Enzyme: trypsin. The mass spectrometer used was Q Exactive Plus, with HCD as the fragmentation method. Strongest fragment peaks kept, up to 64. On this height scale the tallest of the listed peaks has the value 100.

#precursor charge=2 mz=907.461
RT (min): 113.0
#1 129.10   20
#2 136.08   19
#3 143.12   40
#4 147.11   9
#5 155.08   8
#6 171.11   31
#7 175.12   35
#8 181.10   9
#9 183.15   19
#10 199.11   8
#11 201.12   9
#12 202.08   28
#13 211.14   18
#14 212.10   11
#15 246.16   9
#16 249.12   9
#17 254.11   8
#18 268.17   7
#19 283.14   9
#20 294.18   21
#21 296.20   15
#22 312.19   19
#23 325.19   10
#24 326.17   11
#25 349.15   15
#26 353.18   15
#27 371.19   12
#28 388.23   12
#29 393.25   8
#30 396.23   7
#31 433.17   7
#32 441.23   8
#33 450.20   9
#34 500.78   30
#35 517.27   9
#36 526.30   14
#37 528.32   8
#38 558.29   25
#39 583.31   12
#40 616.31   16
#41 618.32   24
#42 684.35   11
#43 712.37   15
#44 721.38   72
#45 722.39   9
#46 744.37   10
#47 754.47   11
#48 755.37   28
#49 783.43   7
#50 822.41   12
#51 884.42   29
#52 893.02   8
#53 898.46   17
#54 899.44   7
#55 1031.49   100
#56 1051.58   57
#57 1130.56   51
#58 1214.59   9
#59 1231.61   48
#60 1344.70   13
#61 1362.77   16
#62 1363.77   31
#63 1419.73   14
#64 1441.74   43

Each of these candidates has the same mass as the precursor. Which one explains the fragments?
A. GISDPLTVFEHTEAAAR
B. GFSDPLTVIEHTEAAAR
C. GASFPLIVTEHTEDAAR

It's A: GISDPLTVFEHTEAAAR. Matched b and y ions: 18 for A, 7 for B and 2 for C.

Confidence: almost certain
Ion assignments: y9 1031.49, y13^2+ 721.38, y10 1130.56, y11 1231.61, y13 1441.74, a2 143.12, y1 175.12, b2 171.11, y8 884.42, y6 618.32, int PLT-H2O 294.18, int PL-CO 183.15, int PLT 312.19, int PL 211.14, precursor-H2O^2+ 898.46, y11^2+ 616.31, y13-H2O^2+ 712.37, y12 1344.70, y15^2+ 822.41, y4 388.23, b6 583.31, b7 684.35, int DPL 326.17, y5 517.27, int IS 201.12, y2 246.16, y11-NH3 1214.59, b8 783.43
Likely co-fragmented peptide: SNFTPTLPPISENGPLK [z=2] - y1 147.11, b2 202.08, b3 349.15, b4 450.20, y5 528.32, y10 1051.58, y13 1362.77